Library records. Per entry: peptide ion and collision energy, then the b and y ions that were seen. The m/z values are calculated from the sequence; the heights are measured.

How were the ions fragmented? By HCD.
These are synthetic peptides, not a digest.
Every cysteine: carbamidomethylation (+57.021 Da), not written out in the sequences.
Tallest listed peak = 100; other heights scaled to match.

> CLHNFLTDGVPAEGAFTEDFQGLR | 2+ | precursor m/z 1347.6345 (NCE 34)
175.119	18	y1
274.122	4	b2
345.224	6	y3
411.181	53	b3
473.283	5	y4
525.224	42	b4
620.352	54	y5
672.292	35	b5
735.378	15	y6
785.376	20	b6
886.424	5	b7
965.469	5	y8
1001.451	12	b8
1058.472	15	b9
1112.537	7	y9
1157.541	14	b10
1183.574	5	y10
1240.596	26	y11
1369.638	8	y12
1537.728	100	y14
1693.818	28	y16
1808.845	9	y17
1909.893	11	y18

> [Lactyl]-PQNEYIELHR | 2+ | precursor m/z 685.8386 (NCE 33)
170.081	80	b1
175.119	100	y1
298.140	78	b2
312.178	31	y2
412.183	28	b3
425.262	32	y3
541.225	28	b4
554.305	59	y4
667.389	53	y5
704.289	8	b5
830.452	87	y6
959.495	42	y7
1073.537	75	y8
1201.596	29	y9

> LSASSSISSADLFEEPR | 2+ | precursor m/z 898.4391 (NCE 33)
175.119	26	y1
201.123	14	b2
272.172	49	y2
359.193	6	b4
401.214	12	y3
446.225	2	b5
530.257	10	y4
533.257	3	b6
677.325	13	y5
790.409	33	y6
905.436	15	y7
976.473	18	y8
1063.505	33	y9
1150.537	100	y10
1263.622	28	y11
1350.654	23	y12
1437.686	17	y13
1524.706	11	b15
1524.718	11	y14
1595.755	5	y15